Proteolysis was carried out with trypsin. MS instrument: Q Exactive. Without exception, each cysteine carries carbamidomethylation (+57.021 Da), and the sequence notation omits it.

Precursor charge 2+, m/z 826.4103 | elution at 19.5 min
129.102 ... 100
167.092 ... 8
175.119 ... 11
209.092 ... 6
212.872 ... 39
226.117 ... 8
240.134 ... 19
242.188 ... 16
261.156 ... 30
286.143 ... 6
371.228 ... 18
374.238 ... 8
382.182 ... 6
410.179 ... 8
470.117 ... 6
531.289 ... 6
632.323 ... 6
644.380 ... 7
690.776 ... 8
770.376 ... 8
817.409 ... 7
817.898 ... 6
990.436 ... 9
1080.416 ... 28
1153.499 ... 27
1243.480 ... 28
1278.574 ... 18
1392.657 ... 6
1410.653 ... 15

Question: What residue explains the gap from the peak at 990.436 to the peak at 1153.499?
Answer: Difference 163.063, in line with tyrosine (Y) (residue mass 163.063).

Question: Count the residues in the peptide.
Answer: 13 residues in total.

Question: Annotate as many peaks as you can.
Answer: 129.102 -> y1-H2O | 261.156 -> y2 | 1153.499 -> y9 | 1278.574 -> b10 | 371.228 -> b3 | 242.188 -> b2 | 1410.653 -> y11 | 990.436 -> y8 | 374.238 -> y3 | 817.409 -> parent-H2O^2 | 644.380 -> b5-H2O | 817.898 -> parent-NH3^2 | 632.323 -> y5

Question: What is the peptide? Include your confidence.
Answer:
  IKEKYNEDEELNK, probability 99%

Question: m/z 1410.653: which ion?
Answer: That's y11 at m/z 1410.653, in other words the last 11 residues (EKYNEDEELNK), charge 1+.

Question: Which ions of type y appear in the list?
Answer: y2, y3, y5, y8, y9 and y11.

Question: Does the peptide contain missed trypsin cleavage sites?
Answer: 2, after K2 and K4.